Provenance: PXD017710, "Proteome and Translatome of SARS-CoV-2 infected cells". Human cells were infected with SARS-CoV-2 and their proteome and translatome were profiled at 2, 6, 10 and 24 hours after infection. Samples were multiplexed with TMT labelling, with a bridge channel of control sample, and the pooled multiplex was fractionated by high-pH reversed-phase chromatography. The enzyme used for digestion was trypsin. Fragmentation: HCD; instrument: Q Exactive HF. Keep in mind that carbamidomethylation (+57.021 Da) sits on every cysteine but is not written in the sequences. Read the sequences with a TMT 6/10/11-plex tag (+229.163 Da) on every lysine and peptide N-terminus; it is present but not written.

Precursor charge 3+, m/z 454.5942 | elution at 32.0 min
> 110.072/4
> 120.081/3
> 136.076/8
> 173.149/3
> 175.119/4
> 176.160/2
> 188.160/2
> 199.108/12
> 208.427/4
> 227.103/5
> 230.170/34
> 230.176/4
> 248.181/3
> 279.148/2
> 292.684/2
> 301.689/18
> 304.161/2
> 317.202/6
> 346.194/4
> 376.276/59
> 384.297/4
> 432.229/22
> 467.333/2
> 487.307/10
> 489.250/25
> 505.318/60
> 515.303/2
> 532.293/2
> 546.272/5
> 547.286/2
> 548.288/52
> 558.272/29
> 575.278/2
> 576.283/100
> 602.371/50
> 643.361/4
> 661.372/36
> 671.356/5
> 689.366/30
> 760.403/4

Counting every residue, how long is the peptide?
9 amino acid residues.

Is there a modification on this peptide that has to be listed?
No, none.

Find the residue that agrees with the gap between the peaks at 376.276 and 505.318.
Peak-to-peak difference 129.042; matches glutamate (E), residue mass 129.043.

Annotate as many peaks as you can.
[(376.276, "y1"), (505.318, "y2"), (602.371, "y3"), (301.689, "y3 2+"), (317.202, "b1"), (432.229, "b2"), (489.250, "b3"), (576.283, "b4"), (689.366, "b5"), (760.403, "b6"), (487.307, "y2-H2O"), (292.684, "y3-H2O 2+"), (558.272, "b4-H2O"), (671.356, "b5-H2O"), (548.288, "a4"), (661.372, "a5"), (199.108, "int. PE-CO"), (227.103, "int. PE"), (230.170, "intact tag")]

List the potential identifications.
SDGSLAPEK, confident, 99%

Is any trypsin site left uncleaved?
None.

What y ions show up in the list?
y1, y2 and y3.

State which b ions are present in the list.
b1, b2, b3, b4, b5 and b6.